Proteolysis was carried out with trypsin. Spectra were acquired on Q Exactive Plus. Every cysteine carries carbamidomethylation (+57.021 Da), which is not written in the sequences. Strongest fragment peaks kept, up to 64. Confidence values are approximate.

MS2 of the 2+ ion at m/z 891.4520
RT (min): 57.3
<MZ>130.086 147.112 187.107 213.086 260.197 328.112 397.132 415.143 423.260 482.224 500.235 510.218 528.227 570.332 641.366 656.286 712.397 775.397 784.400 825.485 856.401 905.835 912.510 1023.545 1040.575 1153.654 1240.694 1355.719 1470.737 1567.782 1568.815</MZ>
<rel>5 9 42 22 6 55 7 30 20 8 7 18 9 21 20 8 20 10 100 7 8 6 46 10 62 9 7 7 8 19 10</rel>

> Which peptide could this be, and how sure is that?
1. DVPDDSIQSLAAFYLK, near certain

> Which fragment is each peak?
* 130.086 = y(1)-NH3
* 147.112 = y(1)
* 187.107 = a(2)
* 213.086 = internal PD
* 260.197 = y(2)
* 328.112 = internal PDD
* 415.143 = internal PDDS
* 423.260 = y(3)
* 528.227 = internal PDDSI
* 570.332 = y(4)
* 641.366 = y(5)
* 656.286 = internal PDDSIQ
* 712.397 = y(6)
* 775.397 = y(14)-H2O++
* 784.400 = y(14)++
* 825.485 = y(7)
* 912.510 = y(8)
* 1023.545 = y(9)-NH3
* 1040.575 = y(9)
* 1153.654 = y(10)
* 1240.694 = y(11)
* 1355.719 = y(12)
* 1470.737 = y(13)
* 1567.782 = y(14)

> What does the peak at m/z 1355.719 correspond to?
The peak at m/z 1355.719 is assigned to y(12), which represents the last 12 residues (DSIQSLAAFYLK), charge 1+.

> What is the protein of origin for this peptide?
Fatty acid synthase (NEZAVI_LOCUS7895, A0A9P0MPJ6), residues 3756 to 3771; it is shared, with other genes numbering 1.